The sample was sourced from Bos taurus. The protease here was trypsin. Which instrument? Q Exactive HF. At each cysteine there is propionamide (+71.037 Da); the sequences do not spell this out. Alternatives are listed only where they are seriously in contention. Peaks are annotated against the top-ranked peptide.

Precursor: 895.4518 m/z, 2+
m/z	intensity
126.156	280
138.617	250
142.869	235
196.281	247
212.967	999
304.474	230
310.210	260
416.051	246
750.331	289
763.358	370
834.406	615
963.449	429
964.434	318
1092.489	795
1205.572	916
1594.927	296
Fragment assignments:
mz,ion
834.406,y9
963.449,y10
1092.489,y11
1205.572,y12
310.210,int PLV
Plausible peptides:
1) TSSPLVLEEASASQAGSR, probability 0.90
PTMs: none; Elemental formula: C73H124N22O30; Error: +2.1 ppm; Species: Bos taurus; Order not fixed by the main ion series: T1-V6, A10-R18